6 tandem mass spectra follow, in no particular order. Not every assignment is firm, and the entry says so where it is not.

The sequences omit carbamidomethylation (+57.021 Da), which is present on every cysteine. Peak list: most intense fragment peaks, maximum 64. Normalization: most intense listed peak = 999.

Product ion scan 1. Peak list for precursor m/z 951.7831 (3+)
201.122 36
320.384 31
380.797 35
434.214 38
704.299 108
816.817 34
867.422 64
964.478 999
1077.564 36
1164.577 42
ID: LSYPPHSVS(ph)PTDINTSLPPMSSFHR(+6) (very low); LSYPPHS(ph)VSPTDINTSLPPMSSFHR(+6) (very low); LSYPPHSVSPT(ph)DINTSLPPMSSFHR(+6) (very low); LSYPPHSVSPTDINT(ph)SLPPMSSFHR(+6) (very low)
Same sequence; the site is what is uncertain.
Marked peaks under the best match:
b2: 201.12
y7²⁺: 434.21
y7: 867.42
y8: 964.48
y9: 1077.56
y10: 1164.58

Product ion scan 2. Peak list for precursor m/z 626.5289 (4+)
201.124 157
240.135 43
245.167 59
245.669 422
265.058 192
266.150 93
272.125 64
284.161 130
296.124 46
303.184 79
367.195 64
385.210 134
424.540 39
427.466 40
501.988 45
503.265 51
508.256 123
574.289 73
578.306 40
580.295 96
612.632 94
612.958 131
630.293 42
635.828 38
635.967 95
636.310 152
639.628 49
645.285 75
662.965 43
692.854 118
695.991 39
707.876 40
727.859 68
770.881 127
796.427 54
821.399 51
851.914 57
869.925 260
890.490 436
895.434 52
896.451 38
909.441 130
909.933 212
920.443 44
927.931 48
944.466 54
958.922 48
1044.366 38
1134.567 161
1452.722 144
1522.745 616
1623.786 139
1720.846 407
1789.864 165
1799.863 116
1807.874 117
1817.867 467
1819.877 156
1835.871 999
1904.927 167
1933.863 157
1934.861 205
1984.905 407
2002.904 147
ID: LSTTPS(ph)PTS(ph)SLHEDGVEDFR(+6)R(+6) (very low); LSTTPS(ph)PTSS(ph)LHEDGVEDFR(+6)R(+6) (very low); LSTT(ph)PSPTS(ph)SLHEDGVEDFR(+6)R(+6) (very low); LSTT(ph)PSPTSS(ph)LHEDGVEDFR(+6)R(+6) (very low)
Same sequence; the site is what is uncertain.
Marked peaks under the best match:
b2: 201.12
y3²⁺: 245.67
DGV internal: 272.13
b3-H2O: 284.16
y4²⁺: 303.18
b4-H2O: 385.21
y10³⁺: 424.54
y8²⁺: 503.27
y15³⁺: 612.96
y10²⁺: 636.31
y11²⁺: 692.85
y12-NH3²⁺: 727.86
y13-H3PO4²⁺: 770.88
y14-H3PO4²⁺: 821.40
y15-H3PO4²⁺: 869.93
y7: 890.49
y9: 1134.57
y17-H3PO4: 2002.90

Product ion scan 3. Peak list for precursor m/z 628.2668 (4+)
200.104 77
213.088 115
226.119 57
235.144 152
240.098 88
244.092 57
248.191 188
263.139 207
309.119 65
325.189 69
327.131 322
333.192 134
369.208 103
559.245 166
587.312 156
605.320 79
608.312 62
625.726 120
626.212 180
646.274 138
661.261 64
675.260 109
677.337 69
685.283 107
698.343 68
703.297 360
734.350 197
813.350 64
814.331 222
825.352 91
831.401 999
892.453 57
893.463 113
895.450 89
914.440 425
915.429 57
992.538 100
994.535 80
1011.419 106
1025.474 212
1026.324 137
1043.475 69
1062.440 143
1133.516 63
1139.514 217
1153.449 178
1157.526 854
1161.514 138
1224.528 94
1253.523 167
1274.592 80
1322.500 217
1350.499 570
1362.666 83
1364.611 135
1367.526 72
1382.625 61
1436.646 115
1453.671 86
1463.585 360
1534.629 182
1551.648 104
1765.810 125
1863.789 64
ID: QES(ph)CSPHHPQVLAQQGSGSS(ph)PK(+4) (low); QESCS(ph)PHHPQVLAQQGSGSS(ph)PK(+4) (very low); QES(ph)CSPHHPQVLAQQGSGS(ph)SPK(+4) (very low); QESCS(ph)PHHPQVLAQQGSGS(ph)SPK(+4) (very low)
Same sequence; the site is what is uncertain.
Marked peaks under the best match:
b2-H2O: 240.10
y2: 248.19
PQV internal: 325.19
b3-H3PO4: 327.13
y5: 559.25
y7-H3PO4: 605.32
b10-H2O²⁺: 625.73
b10-NH3²⁺: 626.21
y6: 646.27
b11-H2O²⁺: 675.26
y7-H2O: 685.28
y7: 703.30
y14²⁺: 734.35
y8-H2O: 813.35
y8-NH3: 814.33
b8-NH3: 1026.32
y19²⁺: 1043.48
b11-NH3: 1350.50
b11: 1367.53
b12-H3PO4: 1382.63
b13-H3PO4: 1453.67
b12-NH3: 1463.59
b13-NH3: 1534.63
b13: 1551.65

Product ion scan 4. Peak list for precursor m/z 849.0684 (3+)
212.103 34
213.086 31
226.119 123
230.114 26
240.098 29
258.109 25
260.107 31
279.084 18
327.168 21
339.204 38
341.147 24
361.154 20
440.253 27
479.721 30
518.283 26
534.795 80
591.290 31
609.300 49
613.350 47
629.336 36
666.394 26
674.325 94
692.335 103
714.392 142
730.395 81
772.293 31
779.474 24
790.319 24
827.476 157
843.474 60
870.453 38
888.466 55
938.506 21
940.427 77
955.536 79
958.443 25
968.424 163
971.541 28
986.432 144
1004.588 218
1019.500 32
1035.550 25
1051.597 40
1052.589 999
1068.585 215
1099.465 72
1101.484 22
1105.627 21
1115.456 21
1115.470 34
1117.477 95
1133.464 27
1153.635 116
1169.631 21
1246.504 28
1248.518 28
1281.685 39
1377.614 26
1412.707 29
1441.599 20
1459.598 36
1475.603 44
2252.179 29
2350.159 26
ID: EQTLHT(ph)PVMM(ox)QTPQLTSTIMR(+6) (very high)
Calculated monoisotopic mass: 2544.1883 Da | Mass error: -1.9 ppm | Cleavages seen: 12 of 20 | Stretches of unproven order: E1-Q2, T3-H5, P7-V8, S17-R21
Marked peaks:
PQ internal: 226.12
a2: 230.11
b2-H2O: 240.10
b2: 258.11
MM(ox) internal: 279.08
QTP internal: 327.17
PQL internal: 339.20
b3-H2O: 341.15
TPQL internal: 440.25
y9-NH3²⁺: 518.28
b5-H2O: 591.29
b5: 609.30
y5: 613.35
b6-H3PO4: 692.34
y6: 714.39
b6: 790.32
y7: 827.48
b8-H3PO4: 888.47
y8-NH3: 938.51
y8: 955.54
a8: 958.44
b8-H2O: 968.42
b8: 986.43
b9-H3PO4: 1019.50
y9: 1052.59
b9-H2O: 1099.47
b9: 1117.48
y10: 1153.64
b10-H2O: 1246.50
y11: 1281.69
b12-H2O: 1475.60

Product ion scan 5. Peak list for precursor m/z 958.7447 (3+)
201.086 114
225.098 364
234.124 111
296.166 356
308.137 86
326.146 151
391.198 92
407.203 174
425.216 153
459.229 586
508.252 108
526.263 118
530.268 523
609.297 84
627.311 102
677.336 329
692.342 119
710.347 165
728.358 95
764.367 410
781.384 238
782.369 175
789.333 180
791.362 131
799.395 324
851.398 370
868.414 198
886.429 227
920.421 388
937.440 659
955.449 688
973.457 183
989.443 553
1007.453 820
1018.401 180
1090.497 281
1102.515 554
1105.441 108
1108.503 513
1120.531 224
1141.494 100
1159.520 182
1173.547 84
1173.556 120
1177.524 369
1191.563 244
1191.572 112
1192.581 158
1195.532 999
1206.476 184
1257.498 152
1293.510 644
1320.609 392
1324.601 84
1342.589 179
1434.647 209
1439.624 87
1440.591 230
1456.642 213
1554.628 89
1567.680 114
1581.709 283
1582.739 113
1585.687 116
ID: SHTVTTTASSFAENFSTSS(ph)SSFAYDR(+6) (high)
Calculated monoisotopic mass: 2873.2125 Da | Mass error: -0.1 ppm | Cleavages seen: 23 of 25 | Stretches of unproven order: S1-H2, D25-R26
Marked peaks:
AE internal: 201.09
b2: 225.10
y2: 296.17
b3-H2O: 308.14
b3: 326.15
b8-H2O²⁺: 391.20
b4-H2O: 407.20
b4: 425.22
y3: 459.23
b5-H2O: 508.25
b5: 526.26
y4: 530.27
b6-H2O: 609.30
b6: 627.31
y5: 677.34
b7-H2O: 710.35
b7: 728.36
y6: 764.37
b8-H2O: 781.38
b15²⁺: 791.36
b8: 799.40
y7: 851.40
b9-H2O: 868.41
b9: 886.43
y8-H3PO4: 920.42
b10-H2O: 955.45
b10: 973.46
y18-H3PO4²⁺: 989.44
y9-H3PO4: 1007.45
y8: 1018.40
b11-H2O: 1102.52
y9: 1105.44
y10-H3PO4: 1108.50
b11: 1120.53
b23-H3PO4²⁺: 1159.52
b12-H2O: 1173.56
b12: 1191.56
y11-H3PO4: 1195.53
y10: 1206.48
y11: 1293.51
b13: 1320.61
y12-H3PO4: 1342.59
b14: 1434.65
y12: 1440.59
y13-H3PO4: 1456.64
y13: 1554.63
b15: 1581.71
y14-H3PO4: 1585.69

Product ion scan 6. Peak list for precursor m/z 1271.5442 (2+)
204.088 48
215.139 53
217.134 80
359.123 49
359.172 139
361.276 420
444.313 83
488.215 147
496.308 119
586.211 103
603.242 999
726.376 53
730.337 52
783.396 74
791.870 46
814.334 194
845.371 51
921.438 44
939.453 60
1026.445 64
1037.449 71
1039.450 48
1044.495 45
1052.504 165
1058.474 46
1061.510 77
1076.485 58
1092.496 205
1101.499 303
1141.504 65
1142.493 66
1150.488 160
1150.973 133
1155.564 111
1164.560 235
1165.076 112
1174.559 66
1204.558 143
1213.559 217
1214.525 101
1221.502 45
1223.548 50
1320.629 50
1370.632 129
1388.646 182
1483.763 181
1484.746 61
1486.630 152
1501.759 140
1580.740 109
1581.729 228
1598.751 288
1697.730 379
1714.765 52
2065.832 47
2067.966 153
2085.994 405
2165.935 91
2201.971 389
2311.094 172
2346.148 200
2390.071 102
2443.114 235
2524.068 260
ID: EIPFNEDPNPNTHS(ph)SGPST(ph)PLK(+4) (low); EIPFNEDPNPNTHSS(ph)GPST(ph)PLK(+4) (very low); EIPFNEDPNPNT(ph)HSSGPST(ph)PLK(+4) (very low)
Same sequence; the site is what is uncertain.
Marked peaks under the best match:
a2: 215.14
NED internal: 359.12
PFN internal: 359.17
y3: 361.28
y4-H3PO4: 444.31
PFNE internal: 488.22
PFNED internal: 603.24
y6: 726.38
b6: 730.34
y7: 783.40
b7: 845.37
y9-H3PO4: 939.45
y20-H3PO4²⁺: 1101.50
y20²⁺: 1150.49
y13-H3PO4: 1388.65
y13: 1486.63
y15: 1697.73
y16-H3PO4: 1714.77
y20-H3PO4: 2201.97

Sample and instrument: The sample analysed here came from Homo sapiens. Proteolysis: trypsin. What were the spectra measured on? Q Exactive HF-X. Note that fragments of known charge are reported as if singly charged.